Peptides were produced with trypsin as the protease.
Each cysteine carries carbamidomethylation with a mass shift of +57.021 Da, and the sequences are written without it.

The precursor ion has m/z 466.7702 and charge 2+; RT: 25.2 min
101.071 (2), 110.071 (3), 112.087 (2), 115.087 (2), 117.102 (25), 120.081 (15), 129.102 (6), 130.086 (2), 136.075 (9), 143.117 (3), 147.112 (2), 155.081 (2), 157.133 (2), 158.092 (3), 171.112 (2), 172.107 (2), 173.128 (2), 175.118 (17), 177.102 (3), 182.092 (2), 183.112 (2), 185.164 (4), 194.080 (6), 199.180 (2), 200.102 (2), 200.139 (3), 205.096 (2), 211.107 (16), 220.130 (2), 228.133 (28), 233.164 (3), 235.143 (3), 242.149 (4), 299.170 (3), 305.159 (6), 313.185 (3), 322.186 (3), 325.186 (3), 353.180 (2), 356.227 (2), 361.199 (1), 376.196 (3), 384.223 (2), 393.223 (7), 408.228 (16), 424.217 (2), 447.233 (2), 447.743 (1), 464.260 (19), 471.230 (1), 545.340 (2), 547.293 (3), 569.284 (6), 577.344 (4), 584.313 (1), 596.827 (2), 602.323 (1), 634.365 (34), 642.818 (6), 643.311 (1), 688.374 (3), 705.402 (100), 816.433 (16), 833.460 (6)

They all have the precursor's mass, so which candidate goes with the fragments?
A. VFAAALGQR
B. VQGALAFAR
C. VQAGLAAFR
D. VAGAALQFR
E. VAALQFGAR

Best fit: C
b and y ions matched to peaks: 2 for A, 7 for B, 10 for C, 8 for D and 4 for E.

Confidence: very strong
Interpreted peaks:
101.07: imm. Q
112.09: imm. R-17
120.08: imm. F
143.12: internal GL-28
158.09: y1-17
171.11: internal GL
172.11: internal QA-28
175.12: y1
200.10: internal QA
200.14: a2
211.11: b2-17
228.13: b2
242.15: internal AGL
299.17: b3
305.16: y2-17
313.19: internal AGLA
322.19: y2
376.20: y3-17
393.22: y3
447.23: y4-17
464.26: y4
577.34: y5
634.37: y6
688.37: y7-17
705.40: y7
816.43: y8-17
833.46: y8